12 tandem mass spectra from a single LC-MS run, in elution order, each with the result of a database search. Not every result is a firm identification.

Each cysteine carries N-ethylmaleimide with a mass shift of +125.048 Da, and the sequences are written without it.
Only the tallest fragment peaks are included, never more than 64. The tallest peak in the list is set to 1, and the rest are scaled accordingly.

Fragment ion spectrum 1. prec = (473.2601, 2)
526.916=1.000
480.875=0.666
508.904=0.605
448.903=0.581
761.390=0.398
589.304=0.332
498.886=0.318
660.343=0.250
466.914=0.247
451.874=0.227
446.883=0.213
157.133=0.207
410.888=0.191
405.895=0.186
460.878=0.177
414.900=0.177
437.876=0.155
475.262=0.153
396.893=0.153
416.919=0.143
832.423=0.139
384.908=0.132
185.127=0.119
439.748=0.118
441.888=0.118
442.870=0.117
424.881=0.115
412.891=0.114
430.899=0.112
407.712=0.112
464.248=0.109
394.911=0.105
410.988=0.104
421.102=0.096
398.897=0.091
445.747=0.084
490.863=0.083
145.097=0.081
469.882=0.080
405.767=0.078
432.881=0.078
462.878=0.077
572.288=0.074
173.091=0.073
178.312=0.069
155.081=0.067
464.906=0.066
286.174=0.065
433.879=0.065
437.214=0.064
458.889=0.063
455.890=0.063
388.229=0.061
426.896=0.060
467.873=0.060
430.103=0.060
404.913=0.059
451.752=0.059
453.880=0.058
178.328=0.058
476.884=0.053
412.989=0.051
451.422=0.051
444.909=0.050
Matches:
1) LATANSAAAR (0.90)
What each peak is:
ion	m/z
y8	761.390
y6	589.304
y7	660.343
a2	157.133
y5	475.262
y9	832.423
b2	185.127
y9-18(2+)	407.712
prec-18(2+)	464.248
y6-17	572.288
b3	286.174
y4	388.229

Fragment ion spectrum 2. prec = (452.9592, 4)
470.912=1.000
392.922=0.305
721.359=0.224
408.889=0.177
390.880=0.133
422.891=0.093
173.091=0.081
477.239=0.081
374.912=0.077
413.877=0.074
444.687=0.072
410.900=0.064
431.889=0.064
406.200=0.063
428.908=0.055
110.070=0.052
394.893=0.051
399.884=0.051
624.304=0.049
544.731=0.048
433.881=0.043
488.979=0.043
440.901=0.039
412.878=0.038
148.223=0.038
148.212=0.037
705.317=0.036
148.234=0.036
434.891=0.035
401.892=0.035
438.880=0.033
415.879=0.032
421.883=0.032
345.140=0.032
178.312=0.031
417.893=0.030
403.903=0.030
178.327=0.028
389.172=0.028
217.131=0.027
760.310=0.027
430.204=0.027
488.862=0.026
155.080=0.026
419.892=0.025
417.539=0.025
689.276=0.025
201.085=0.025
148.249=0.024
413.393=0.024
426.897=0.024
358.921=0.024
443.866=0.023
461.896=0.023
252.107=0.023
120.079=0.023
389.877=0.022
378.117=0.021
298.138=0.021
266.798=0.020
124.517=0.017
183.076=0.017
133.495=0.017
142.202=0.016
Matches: unknown

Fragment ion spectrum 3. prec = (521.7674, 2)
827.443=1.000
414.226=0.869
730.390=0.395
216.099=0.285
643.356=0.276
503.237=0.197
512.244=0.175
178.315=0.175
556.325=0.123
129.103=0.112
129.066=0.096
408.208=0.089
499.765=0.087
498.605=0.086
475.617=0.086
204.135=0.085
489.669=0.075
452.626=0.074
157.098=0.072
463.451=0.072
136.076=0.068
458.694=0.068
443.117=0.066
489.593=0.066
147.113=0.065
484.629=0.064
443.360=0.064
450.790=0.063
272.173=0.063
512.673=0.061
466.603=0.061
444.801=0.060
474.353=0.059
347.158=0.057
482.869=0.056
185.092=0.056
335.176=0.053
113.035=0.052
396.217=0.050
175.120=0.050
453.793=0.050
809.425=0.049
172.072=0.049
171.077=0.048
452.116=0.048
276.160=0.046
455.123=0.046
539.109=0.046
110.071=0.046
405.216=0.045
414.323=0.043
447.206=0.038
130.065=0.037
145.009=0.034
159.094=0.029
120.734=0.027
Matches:
1) TNPSSGNLPR (0.95)
What each peak is:
ion	m/z
y8	827.443
y8(2+)	414.226
y7	730.390
b2	216.099
y6	643.356
y5	556.325
internal-PS-28	157.098
y2	272.173
internal-PS	185.092
y1	175.120
y8-18	809.425
internal-GN	172.072
y8-18(2+)	405.216

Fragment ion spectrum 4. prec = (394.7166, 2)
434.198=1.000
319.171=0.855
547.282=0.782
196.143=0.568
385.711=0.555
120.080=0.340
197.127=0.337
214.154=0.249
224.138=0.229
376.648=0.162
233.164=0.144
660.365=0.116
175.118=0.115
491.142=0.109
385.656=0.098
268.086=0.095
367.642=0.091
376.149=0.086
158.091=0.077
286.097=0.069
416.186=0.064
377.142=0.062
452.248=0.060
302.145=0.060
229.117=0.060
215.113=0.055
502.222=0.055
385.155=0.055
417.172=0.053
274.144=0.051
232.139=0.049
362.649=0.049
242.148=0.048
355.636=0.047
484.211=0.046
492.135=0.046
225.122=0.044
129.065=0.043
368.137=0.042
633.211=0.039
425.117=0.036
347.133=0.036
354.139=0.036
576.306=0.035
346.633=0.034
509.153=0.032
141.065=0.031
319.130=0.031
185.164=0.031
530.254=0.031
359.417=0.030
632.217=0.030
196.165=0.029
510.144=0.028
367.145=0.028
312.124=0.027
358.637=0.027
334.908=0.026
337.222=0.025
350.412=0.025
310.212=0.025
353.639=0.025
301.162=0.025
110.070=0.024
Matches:
1) QLIDSGR (0.99)
What each peak is:
ion	m/z
y4	434.198
y3	319.171
y5	547.282
prec-18(2+)	385.711
a2	214.154
b2-18	224.138
y6	660.365
y1	175.118
y1-17	158.091
y4-18	416.186
b4-18	452.248
y3-17	302.145
internal-ID	229.117
y2-17	215.113
y4-17	417.172
y5(2+)	274.144
y2	232.139
b2	242.148
b2-17	225.122
y5-17	530.254
b3-18	337.222
y3-18	301.162

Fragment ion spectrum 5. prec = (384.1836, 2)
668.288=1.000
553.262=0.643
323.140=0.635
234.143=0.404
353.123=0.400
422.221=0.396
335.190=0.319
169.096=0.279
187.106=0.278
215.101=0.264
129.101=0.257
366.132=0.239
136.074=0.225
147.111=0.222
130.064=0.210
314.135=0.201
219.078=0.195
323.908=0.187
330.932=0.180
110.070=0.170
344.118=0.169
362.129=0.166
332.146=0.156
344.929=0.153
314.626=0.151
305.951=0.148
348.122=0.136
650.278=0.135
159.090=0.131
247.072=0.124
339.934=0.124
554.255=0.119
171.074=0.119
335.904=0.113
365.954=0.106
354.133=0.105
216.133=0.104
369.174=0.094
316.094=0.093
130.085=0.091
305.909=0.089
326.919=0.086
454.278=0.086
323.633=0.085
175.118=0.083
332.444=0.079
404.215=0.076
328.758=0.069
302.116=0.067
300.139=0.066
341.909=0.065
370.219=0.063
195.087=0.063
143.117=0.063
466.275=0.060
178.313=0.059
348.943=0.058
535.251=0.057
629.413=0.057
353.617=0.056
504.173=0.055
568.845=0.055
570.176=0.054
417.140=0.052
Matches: none found

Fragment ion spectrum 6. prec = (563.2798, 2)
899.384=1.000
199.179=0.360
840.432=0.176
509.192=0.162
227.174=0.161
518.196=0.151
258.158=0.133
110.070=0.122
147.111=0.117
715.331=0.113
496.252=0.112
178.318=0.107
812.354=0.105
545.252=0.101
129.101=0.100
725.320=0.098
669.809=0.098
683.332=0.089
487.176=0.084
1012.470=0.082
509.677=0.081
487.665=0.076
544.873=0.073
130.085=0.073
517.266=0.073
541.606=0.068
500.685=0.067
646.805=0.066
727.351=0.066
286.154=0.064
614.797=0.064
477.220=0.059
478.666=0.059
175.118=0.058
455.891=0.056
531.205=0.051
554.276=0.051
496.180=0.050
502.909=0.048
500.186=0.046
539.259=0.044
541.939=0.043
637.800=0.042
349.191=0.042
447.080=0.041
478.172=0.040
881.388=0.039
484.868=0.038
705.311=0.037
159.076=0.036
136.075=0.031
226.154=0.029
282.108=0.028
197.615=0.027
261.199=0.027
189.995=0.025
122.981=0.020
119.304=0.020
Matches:
1) LLSSNDSAYR (0.95)
What each peak is:
ion	m/z
y8	899.384
a2	199.179
b2	227.174
y4	496.252
y7	812.354
y6	725.320
y9	1012.470
y1	175.118
prec-18(2+)	554.276
Y immonium	136.075

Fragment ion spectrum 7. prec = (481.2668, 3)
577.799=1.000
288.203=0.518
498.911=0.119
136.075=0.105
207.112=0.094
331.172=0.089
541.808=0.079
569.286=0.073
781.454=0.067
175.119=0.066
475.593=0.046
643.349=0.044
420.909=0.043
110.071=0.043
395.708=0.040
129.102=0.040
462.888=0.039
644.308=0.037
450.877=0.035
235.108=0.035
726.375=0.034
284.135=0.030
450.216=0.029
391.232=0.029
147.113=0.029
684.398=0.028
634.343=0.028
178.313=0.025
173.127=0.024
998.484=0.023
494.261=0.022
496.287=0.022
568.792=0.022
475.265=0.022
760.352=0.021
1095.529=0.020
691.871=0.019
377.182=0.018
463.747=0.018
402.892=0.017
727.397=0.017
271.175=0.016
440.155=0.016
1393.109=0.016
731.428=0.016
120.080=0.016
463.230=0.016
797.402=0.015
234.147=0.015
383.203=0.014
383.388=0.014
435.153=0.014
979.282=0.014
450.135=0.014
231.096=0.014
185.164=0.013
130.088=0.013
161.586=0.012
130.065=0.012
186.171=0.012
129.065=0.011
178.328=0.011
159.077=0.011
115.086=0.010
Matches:
1) RSSSSRPPALDLR (0.95)
What each peak is:
ion	m/z
b11(2+)	577.799
y2	288.203
b3	331.172
b11-17(2+)	569.286
y7	781.454
y1	175.119
prec-17(3+)	475.593
y12(2+)	643.349
b6-17	644.308
y7(2+)	391.232
y6	684.398
b12(2+)	634.343
internal-PPALD	494.261
b11-18(2+)	568.792
prec-18(3+)	475.265
b9(2+)	463.747
y2-17	271.175

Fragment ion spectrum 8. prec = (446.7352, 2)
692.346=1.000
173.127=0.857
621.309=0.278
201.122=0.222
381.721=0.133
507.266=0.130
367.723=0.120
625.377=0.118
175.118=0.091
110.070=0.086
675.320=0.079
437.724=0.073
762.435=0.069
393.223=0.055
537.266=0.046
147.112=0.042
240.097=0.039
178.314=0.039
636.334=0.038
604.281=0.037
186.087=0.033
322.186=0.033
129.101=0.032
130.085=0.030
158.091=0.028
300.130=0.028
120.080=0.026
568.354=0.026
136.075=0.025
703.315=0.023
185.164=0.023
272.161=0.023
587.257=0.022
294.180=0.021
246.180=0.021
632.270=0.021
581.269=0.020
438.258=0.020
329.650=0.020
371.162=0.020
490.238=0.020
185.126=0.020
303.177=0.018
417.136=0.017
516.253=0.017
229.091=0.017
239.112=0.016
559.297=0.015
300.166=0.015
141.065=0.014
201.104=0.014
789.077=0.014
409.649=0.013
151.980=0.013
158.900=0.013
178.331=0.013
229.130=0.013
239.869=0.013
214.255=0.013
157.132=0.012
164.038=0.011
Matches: unidentified

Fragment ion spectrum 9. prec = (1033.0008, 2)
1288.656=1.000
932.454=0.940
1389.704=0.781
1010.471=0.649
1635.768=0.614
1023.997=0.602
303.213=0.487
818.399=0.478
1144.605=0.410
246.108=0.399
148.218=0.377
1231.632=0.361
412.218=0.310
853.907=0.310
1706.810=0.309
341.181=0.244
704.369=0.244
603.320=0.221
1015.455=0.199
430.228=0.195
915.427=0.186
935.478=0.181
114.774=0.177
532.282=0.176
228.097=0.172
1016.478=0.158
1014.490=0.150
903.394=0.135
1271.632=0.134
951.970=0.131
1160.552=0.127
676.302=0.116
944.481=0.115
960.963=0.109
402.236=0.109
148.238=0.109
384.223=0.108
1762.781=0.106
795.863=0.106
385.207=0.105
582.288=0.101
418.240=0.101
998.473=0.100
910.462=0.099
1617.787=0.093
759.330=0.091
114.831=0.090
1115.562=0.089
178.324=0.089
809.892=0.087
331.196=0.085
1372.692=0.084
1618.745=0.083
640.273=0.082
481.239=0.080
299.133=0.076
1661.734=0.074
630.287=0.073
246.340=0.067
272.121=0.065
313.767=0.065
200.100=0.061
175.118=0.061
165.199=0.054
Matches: no confident match

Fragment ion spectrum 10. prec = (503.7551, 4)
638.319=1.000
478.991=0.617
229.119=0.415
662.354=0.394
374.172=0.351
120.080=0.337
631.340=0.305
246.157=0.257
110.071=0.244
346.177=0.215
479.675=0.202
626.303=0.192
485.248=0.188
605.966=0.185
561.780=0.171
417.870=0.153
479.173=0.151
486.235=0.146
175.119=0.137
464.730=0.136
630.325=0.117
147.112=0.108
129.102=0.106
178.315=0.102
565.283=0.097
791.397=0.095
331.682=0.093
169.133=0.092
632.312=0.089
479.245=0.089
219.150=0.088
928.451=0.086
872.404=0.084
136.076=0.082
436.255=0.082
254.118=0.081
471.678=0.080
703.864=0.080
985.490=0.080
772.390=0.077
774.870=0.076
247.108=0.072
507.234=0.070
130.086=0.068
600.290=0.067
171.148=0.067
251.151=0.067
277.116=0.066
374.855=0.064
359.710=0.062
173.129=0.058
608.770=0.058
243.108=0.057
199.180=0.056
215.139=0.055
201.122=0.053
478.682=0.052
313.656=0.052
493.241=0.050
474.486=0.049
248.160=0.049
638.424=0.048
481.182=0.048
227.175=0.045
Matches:
1) VPGTNHFAFIHEPEAFAK (0.99)
What each peak is:
ion	m/z
y17(3+)	638.319
y17(4+)	478.991
y6	662.354
F immonium	120.080
H immonium	110.071
y16(3+)	605.966
b9(2+)	486.235
y8(2+)	464.730
y11(2+)	630.325
y1	147.112
y1-18	129.102
y7	791.397
y6(2+)	331.682
a2	169.133
y17(4+) 13C	479.245
y8	928.451
y4	436.255
y12(2+)	703.864
y13(2+)	772.390
internal-PGTNH	507.234
y1-17	130.086
y2-17	201.122

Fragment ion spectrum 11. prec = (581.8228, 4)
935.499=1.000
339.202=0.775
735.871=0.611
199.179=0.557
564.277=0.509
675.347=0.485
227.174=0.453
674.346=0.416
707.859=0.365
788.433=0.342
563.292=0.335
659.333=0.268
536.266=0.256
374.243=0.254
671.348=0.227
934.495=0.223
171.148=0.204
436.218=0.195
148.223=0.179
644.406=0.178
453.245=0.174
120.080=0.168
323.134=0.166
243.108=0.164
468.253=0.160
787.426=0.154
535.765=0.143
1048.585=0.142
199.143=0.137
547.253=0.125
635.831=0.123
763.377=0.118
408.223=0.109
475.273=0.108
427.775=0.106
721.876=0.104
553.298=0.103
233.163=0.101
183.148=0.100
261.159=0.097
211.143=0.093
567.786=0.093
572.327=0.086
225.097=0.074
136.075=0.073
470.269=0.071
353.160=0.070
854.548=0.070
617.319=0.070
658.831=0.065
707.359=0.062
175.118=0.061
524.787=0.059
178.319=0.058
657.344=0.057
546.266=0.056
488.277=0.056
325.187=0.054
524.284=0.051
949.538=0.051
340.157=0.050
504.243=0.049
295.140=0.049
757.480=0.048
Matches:
1) RDALFRPLEDGAEPLGTLVVR (0.90)
What each peak is:
ion	m/z
b13(2+)	735.871
b12(2+)	671.348
y6	644.406
F immonium	120.080
b11(2+)	635.831
y8(2+)	427.775
y8	854.548
y1	175.118
y7	757.480

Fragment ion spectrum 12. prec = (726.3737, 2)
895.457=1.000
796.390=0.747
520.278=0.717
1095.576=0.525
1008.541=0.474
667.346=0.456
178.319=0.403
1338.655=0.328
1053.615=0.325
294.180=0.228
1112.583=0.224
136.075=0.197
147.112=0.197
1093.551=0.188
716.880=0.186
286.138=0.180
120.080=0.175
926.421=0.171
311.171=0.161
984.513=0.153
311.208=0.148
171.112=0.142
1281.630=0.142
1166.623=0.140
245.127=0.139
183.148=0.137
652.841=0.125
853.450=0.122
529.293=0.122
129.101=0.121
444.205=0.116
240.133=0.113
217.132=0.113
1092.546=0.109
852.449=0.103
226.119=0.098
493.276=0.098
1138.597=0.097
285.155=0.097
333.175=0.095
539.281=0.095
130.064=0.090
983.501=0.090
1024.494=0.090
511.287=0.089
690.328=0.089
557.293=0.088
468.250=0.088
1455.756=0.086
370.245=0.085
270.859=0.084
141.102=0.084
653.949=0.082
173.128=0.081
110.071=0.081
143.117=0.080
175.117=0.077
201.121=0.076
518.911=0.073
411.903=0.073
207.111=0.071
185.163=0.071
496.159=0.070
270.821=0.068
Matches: no peptide assigned

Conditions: The study's record names Yarrowia lipolytica and Rhodotorula toruloides. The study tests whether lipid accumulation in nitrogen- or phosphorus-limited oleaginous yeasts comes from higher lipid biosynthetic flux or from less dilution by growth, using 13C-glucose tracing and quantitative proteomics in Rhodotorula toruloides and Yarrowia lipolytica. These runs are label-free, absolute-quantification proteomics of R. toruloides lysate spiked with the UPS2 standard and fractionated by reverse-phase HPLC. Experimental condition: strain: IFO0880; material: cells; method: label-free data-dependent acquisition, Orbitrap Fusion Lumos. The protease used was trypsin. Dissociation method: HCD.